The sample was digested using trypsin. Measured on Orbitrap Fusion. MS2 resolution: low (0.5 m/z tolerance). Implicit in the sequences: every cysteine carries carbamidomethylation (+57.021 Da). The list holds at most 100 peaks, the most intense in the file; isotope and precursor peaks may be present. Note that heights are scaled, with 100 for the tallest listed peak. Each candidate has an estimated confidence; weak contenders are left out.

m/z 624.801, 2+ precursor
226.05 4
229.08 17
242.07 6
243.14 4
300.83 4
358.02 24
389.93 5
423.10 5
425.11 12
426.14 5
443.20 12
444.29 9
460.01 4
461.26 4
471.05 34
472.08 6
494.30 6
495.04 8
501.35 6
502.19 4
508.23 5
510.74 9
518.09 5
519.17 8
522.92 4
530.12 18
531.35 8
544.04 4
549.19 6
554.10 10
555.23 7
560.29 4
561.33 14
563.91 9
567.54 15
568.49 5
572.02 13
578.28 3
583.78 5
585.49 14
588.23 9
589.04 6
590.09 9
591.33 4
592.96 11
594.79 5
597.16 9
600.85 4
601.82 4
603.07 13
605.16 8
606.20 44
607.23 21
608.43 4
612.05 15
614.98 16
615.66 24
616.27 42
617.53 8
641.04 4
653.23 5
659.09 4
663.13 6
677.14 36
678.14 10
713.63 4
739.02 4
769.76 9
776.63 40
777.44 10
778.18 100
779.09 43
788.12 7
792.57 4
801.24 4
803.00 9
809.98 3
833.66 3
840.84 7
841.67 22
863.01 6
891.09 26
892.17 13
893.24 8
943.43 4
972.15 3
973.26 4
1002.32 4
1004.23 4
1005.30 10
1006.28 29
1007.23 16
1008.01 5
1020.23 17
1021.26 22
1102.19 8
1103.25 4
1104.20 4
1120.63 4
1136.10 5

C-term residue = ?
Lysine (K)

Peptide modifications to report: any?
No, nothing to report.

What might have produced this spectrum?
* LDEITSENAEK, almost certain

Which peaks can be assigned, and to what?
ion	m/z
b2	229.08
b3	358.02
a4 or y4-H2O	443.20
y4	461.26
b4	471.05
b4 iso1	472.08
y9++	510.74
b5-H2O	554.10
b5 or y5-H2O	572.02
y5	590.09
parent-H2O++	615.66
y6	677.14
y6 iso1	678.14
y7	778.18
y7 iso1	779.09
b7	788.12
y8	891.09
y8 iso1	892.17
b9	973.26
y9-H2O	1002.32
y9	1020.23
b10	1102.19
b10 iso1	1103.25

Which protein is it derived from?
Uncharacterized protein (KP509_37G060700, A0A8T2Q9V6), residues 1480 to 1490.

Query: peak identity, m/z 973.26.
m/z 973.26 is b9: the first 9 residues (LDEITSENA), charge 1+.

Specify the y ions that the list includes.
y4, y5, y6, y7, y8 and y9.

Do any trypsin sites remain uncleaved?
No, none.